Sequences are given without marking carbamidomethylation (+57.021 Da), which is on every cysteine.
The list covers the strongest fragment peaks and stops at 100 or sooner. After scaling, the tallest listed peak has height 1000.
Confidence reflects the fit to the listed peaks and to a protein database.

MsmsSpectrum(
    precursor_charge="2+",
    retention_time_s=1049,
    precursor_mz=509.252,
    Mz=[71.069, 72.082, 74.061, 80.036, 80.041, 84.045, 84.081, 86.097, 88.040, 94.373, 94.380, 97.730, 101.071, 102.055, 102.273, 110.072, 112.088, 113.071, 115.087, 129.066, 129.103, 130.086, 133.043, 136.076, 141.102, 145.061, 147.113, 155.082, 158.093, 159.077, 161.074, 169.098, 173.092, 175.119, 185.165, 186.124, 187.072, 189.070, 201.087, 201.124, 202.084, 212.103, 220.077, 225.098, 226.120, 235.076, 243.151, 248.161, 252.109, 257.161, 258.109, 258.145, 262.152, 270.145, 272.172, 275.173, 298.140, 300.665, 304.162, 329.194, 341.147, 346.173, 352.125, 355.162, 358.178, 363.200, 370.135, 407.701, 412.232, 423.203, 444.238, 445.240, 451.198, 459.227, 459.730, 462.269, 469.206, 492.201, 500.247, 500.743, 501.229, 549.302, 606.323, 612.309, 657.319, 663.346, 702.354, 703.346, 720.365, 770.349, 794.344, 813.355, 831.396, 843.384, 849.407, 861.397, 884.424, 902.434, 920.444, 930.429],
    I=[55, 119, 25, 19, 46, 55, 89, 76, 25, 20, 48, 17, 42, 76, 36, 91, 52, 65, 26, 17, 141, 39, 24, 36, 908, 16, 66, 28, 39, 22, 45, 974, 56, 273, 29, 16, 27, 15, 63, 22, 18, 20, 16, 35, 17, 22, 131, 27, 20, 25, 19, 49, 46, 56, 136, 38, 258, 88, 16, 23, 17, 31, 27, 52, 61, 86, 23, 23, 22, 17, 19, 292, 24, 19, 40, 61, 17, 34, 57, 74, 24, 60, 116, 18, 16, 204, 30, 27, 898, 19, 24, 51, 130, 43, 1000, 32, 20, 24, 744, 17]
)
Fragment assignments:
72.082	imm. V
74.061	imm. T
84.045	imm. E-H2O
102.055	imm. E
112.088	imm. R-NH3
141.102	a2+
145.061	int. GS
158.093	y1-NH3+
159.077	int. EG-CO
169.098	b2+
173.092	int. AE-CO
175.119	y1+
187.072	int. EG
201.087	int. AE
201.124	int. VT
202.084	int. GGS
258.109	int. AEG
262.152	y2+
270.145	a3+
298.140	b3+
346.173	y3-NH3+
355.162	b4+
363.200	y3+
445.240	y4-NH3+
451.198	b6-H2O+
462.269	y4+
469.206	b6+
500.247	precursor-H2O++
500.743	precursor-NH3++
549.302	y5+
606.323	y6+
663.346	y7+
702.354	y8-H2O+
703.346	y8-NH3+
720.365	y8+
831.396	y9-H2O+
843.384	b10+
849.407	y9+
902.434	y10-H2O+
920.444	y10+
Assignment: PAEGGGSVTSR (confidence 0.99)
Molecular formula: C40H68N14O17 | Monoisotopic mass: 1016.4887 Da | Intensity explained: 76% | Organism: Mus musculus | Observed mass: 1016.489 Da

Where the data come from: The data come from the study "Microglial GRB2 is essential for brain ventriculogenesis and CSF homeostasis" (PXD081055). Biological source: Mus musculus. Recorded for this sample: material: whole brain; genotype: wild type (Grb2 fl/fl control). The proteins had been digested by trypsin. Measured on Q Exactive Plus (HCD).